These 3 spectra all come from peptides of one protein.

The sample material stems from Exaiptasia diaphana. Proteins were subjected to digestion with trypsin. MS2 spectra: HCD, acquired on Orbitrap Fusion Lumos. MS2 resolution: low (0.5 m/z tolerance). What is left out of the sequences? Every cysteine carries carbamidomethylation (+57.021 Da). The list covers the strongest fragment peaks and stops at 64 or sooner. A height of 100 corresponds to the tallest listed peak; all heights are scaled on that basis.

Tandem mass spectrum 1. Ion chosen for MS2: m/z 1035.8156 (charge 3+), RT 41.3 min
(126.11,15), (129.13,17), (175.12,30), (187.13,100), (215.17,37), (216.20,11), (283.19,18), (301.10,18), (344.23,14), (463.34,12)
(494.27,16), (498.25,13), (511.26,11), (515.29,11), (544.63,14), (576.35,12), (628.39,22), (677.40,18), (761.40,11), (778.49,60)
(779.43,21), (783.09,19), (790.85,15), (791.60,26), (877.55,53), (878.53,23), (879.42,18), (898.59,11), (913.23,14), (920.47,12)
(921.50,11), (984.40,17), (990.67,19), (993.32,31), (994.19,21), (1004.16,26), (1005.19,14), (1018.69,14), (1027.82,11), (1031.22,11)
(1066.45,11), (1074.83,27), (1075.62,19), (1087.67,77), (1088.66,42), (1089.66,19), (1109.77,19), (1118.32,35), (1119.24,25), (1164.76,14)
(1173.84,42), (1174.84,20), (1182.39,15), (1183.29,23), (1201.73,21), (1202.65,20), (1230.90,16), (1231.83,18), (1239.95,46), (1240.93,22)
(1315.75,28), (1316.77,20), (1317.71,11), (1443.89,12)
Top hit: DVEGNLDQSYCEDHKNNPIVTTLCKR
Probability correct: 0.99
Labelled peaks:
| m/z | ion |
|---|---|
| 175.12 | y1 |
| 187.13 | a2 |
| 215.17 | b2 |
| 344.23 | b3 |
| 463.34 | y3 |
| 498.25 | b5-NH3 |
| 515.29 | b5 |
| 544.63 | y9++ |
| 576.35 | y4 |
| 628.39 | b6 |
| 677.40 | y5 |
| 778.49 | y6 |
| 779.43 | y6 13C |
| 790.85 | y13++ |
| 877.55 | y7 |
| 878.53 | y7 13C |
| 913.23 | y15++ |
| 990.67 | y8 |
| 993.32 | y16++ |
| 1074.83 | y17++ |
| 1087.67 | y9 |
| 1088.66 | y9 13C |
| 1118.32 | y18++ |
| 1164.76 | b20++ |
| 1182.39 | y19++ |
| 1201.73 | y10 |
| 1202.65 | y10 13C |
| 1239.95 | y20++ |
| 1315.75 | y11 |
| 1316.77 | y11 13C |
| 1443.89 | y12 |

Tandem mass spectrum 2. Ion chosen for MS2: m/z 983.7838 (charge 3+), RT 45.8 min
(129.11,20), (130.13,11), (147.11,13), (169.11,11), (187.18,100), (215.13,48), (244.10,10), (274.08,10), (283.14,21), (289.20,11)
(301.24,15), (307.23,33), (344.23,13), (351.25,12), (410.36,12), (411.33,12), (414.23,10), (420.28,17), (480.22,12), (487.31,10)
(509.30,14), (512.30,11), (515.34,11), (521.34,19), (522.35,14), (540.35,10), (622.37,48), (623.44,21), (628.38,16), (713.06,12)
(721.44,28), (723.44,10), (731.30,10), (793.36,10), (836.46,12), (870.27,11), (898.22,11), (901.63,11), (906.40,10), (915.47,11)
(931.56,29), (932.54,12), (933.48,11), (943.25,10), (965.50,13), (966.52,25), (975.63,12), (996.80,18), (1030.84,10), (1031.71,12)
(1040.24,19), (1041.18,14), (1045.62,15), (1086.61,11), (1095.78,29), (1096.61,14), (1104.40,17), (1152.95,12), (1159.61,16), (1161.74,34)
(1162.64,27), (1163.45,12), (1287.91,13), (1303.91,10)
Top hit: DVEGNLDQSYCEDHKNNPIVTTLCK
Probability correct: 0.99
Labelled peaks:
| m/z | ion |
|---|---|
| 129.11 | y1-H2O |
| 147.11 | y1 |
| 187.18 | a2 |
| 215.13 | b2 |
| 289.20 | y2-H2O |
| 307.23 | y2 |
| 344.23 | b3 |
| 420.28 | y3 |
| 515.34 | b5 |
| 521.34 | y4 |
| 622.37 | y5 |
| 623.44 | y5 13C |
| 628.38 | b6 |
| 713.06 | y12++ |
| 721.44 | y6 |
| 931.56 | y8 |
| 932.54 | y8 13C |
| 996.80 | y16++ |
| 1040.24 | y17++ |
| 1045.62 | y9 |
| 1104.40 | y18++ or b10-NH3 |
| 1159.61 | y10 |
| 1161.74 | y19++ |
| 1303.91 | y22++ |

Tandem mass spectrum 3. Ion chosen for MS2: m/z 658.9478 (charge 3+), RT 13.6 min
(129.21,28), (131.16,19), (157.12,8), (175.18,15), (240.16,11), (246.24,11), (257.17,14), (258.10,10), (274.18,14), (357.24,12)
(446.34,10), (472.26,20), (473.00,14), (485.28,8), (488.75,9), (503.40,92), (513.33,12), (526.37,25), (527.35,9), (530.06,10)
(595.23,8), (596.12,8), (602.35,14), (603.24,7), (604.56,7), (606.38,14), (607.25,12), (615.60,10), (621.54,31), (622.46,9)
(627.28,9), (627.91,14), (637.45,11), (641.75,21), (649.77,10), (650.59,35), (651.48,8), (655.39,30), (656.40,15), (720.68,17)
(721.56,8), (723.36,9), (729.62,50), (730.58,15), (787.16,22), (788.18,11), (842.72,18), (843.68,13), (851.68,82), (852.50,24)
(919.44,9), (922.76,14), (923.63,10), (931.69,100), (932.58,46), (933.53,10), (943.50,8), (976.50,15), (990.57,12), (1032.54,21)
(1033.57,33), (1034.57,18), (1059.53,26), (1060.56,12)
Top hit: LCEDQRDDCKESYTR
Probability correct: 0.99
Labelled peaks:
| m/z | ion |
|---|---|
| 157.12 | y1-H2O |
| 175.18 | y1 |
| 246.24 | a2 |
| 274.18 | b2 |
| 472.26 | y7++ |
| 526.37 | y4 |
| 527.35 | y4 13C |
| 530.06 | y8++ |
| 621.54 | y14+++ |
| 637.45 | y5-H2O |
| 655.39 | y5 |
| 656.40 | y5 13C |
| 729.62 | y11++ |
| 787.16 | y12++ |
| 851.68 | y13++ |
| 931.69 | y14++ |
| 943.50 | y7 |
| 1032.54 | b8 |

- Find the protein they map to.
  ShKT domain-containing protein (A0A913WYN1).

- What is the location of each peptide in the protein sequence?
  DVEGNLDQSYCEDHKNNPIVTTLCK (68-92), DVEGNLDQSYCEDHKNNPIVTTLCKR (68-93), LCEDQRDDCKESYTR (111-125).

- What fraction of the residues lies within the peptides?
  That is 41 of 157 residues, so 26%.